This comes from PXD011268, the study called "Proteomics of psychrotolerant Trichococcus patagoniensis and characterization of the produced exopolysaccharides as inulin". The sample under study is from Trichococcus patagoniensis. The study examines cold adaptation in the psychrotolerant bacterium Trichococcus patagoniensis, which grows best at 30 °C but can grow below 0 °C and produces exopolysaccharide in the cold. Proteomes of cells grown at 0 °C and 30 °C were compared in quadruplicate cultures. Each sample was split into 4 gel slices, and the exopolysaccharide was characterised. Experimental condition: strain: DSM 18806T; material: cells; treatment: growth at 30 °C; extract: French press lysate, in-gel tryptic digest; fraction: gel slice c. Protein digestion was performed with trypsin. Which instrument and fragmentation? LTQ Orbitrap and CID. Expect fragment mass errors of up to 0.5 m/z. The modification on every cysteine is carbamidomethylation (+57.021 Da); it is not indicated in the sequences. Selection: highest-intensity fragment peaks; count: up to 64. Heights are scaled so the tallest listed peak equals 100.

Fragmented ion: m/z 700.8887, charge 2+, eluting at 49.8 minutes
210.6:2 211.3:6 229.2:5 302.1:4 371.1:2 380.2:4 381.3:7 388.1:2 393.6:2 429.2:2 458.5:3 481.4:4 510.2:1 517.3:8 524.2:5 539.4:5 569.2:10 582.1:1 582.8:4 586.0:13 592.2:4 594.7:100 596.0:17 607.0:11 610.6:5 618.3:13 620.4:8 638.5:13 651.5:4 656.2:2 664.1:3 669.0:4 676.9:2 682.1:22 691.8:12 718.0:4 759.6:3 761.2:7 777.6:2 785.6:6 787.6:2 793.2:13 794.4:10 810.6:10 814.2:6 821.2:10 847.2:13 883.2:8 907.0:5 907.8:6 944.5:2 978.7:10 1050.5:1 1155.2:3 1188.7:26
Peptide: VLPIALWNDGFR
Match probability: 0.98
Mods: none; Theoretical neutral mass: 1399.7612 Da; Mass error: +1.2 ppm; Cleavages seen: 5 of 11; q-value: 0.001; Order not fixed by the main ion series: P3-I4, A5-L6, W7-N8, D9-R12
Interpreted peaks: 586.0 y10-H2O 2+, 594.7 y10 2+, 651.5 y11 2+, 691.8 prec-H2O 2+, 794.4 y6, 907.8 b8, 978.7 y8, 1188.7 y10